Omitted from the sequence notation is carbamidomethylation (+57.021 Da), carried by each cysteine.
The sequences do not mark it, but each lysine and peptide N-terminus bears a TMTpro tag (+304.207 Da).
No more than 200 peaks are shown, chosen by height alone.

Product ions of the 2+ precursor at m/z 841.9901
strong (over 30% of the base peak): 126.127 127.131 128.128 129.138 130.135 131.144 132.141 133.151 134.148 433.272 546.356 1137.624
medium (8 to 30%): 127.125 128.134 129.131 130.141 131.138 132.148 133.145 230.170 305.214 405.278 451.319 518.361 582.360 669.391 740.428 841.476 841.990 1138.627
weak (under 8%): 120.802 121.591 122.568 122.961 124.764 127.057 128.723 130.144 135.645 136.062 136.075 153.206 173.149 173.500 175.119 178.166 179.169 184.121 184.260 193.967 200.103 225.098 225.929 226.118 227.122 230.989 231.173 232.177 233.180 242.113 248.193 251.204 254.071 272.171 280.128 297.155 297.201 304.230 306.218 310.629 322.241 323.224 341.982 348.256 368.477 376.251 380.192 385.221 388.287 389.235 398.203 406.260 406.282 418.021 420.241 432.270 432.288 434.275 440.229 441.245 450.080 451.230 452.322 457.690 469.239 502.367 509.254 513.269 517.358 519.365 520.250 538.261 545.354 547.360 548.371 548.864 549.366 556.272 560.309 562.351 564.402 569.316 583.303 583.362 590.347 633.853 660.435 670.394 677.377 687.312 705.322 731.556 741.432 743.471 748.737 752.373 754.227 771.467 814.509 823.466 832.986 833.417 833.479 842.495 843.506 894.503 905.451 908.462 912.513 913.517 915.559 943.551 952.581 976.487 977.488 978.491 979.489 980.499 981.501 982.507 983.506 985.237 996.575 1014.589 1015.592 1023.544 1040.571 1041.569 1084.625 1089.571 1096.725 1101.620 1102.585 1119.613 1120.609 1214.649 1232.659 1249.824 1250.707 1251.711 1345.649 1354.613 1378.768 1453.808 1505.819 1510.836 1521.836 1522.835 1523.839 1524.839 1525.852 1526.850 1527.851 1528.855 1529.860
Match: QIPQATASMK, very strong, 99%
Modifications: only the fixed ones
Molecular formula: C61[13C]14H129N15[15N]4O21S
Precursor error: -1.5 ppm
Intensity explained: 84%
Bonds covered: 8 of 9
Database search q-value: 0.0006
Source protein: D-3-phosphoglycerate dehydrogenase (Phgdh, O08651)
Location: 120-129
Neutral mass: 1681.966 Da
Residues whose order the peaks leave open: A5-T6
Fragment annotation: 433.272 = b1+, 134.148 = reporter, 133.151 = reporter, 546.356 = b2+, 131.144 = reporter, 127.131 = reporter, 132.141 = reporter, 1137.624 = y8+, 130.135 = reporter, 126.127 = reporter, 128.128 = reporter, 129.138 = reporter, 132.148 = reporter, 518.361 = a2+, 451.319 = y1+, 130.141 = reporter, 669.391 = y3+, 841.990 = parent++, 129.131 = reporter, 128.134 = reporter, 133.145 = reporter, 405.278 = a1+, 582.360 = y2+, 127.125 = reporter, 1138.627 = y8+ iso1, 305.214 = intact tag, 131.138 = reporter, 740.428 = y4+, 912.513 = y6+, 842.495 = parent++ iso1, 226.118 = int. PQ, 771.467 = b4+, 434.275 = b1+ iso1, 547.360 = b2+ iso1, 297.155 = int. PQA, 943.551 = b6+, 1119.613 = y8-H2O+, 1250.707 = y9+, 1014.589 = b7+, 1040.571 = y7+, 398.203 = int. PQAT, 519.365 = a2+ iso1, 556.272 = int. PQATAS, 913.517 = y6+ iso1, 1101.620 = b8+, 452.322 = y1+ iso1, 1023.544 = y7-NH3+, 833.479 = parent-NH3++, 743.471 = a4+, 741.432 = y4+ iso1, 1120.609 = y8-H2O+ iso1, 670.394 = y3+ iso1, 469.239 = int. PQATA, 1251.711 = y9+ iso1, 1232.659 = b9+, 832.986 = parent-H2O++, 1214.649 = b9-H2O+, 200.103 = int. QA, 560.309 = y8-H2O++, 583.362 = y2+ iso1, 406.282 = a1+ iso1, 306.218 = intact tag iso1, 130.144 = reporter, 996.575 = b7-H2O+, 1015.592 = b7+ iso1, 823.466 = y5-H2O+, 1041.569 = y7+ iso1, 894.503 = y6-H2O+, 915.559 = a6+, 569.316 = y8++, 227.122 = int. PQ iso1

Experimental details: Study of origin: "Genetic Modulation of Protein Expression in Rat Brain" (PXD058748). Organism: Rattus norvegicus. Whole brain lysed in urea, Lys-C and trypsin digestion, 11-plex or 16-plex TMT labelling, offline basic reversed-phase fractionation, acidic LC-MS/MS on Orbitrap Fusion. Sample conditions: material: whole brain. Protease: trypsin. These are HCD spectra acquired on Orbitrap Fusion.